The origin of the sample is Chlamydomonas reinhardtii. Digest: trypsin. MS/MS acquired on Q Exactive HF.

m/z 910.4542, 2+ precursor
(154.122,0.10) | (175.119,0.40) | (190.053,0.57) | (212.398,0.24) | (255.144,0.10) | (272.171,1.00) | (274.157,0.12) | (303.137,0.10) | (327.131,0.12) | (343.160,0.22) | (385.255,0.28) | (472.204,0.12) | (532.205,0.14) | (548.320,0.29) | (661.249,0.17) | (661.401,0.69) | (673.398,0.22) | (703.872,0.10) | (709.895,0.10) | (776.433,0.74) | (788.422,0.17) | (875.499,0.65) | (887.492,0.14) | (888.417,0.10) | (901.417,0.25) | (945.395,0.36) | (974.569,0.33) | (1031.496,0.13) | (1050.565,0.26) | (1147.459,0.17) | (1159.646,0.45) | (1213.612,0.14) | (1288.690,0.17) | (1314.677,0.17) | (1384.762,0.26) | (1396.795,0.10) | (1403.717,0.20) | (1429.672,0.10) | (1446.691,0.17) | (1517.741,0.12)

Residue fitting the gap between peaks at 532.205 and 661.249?
Between the peaks lies a gap of 129.044, matching glutamate (E), for which the residue mass is 129.043.

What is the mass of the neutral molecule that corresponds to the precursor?
Multiplying (m/z − 1.00728) by 2 gives a neutral mass of 1818.894 Da.

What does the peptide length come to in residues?
Residue count: 15.

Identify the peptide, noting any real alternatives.
[Acetyl]-M[Oxidation]INDEGQVVDLYIPR
Assignment confidence: 90%
Also possible: none close

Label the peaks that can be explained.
{"y1": 175.119, "b1": 190.053, "y2-NH3": 255.144, "y2": 272.171, "b2": 303.137, "int. IND": 343.160, "y3": 385.255, "int. INDE": 472.204, "b4": 532.205, "y4": 548.320, "b5": 661.249, "y5": 661.401, "y6": 776.433, "y7": 875.499, "b8": 945.395, "y8": 974.569, "y10": 1159.646, "y11": 1288.690, "y12": 1403.717}

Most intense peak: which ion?
m/z 272.171 corresponds to y2, i.e. the last 2 residues (PR), charge 1+.

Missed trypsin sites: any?
No missed cleavages.

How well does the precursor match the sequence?
The computed m/z is 910.4484; the error is therefore +6.4 ppm.

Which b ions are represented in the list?
b1, b2, b4, b5 and b8.